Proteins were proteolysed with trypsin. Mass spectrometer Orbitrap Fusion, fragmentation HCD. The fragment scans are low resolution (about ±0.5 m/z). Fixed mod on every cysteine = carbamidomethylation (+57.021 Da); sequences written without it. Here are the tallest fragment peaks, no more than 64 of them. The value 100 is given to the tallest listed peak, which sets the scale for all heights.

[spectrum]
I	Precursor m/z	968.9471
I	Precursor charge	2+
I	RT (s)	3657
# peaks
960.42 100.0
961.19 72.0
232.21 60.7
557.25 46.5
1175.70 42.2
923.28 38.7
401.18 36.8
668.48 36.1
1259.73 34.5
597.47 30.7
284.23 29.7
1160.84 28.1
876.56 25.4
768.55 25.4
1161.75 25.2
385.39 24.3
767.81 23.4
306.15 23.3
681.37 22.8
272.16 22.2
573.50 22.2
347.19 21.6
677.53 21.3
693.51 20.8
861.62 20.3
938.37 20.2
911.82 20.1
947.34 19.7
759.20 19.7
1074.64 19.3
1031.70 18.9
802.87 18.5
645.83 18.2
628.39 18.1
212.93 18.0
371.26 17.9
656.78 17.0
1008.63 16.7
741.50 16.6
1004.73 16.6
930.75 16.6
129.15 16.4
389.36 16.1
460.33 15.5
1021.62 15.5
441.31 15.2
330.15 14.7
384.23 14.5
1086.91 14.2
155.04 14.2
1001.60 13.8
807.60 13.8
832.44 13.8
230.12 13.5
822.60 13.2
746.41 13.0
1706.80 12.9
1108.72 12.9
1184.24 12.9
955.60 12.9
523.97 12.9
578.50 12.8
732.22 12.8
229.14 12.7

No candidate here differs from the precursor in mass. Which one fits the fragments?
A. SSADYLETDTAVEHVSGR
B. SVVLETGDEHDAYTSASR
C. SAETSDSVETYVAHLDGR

Selected: C, SAETSDSVETYVAHLDGR. The b and y ions that match come to 3 for A, 3 for B and 11 for C.

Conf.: secure
Annotation: [(232.21, "y2"), (347.19, "y3"), (460.33, "y4"), (597.47, "y5"), (668.48, "y6"), (1031.70, "y9"), (1259.73, "y11"), (389.36, "b4"), (371.26, "b4-H2O"), (960.42, "p-H2O++")]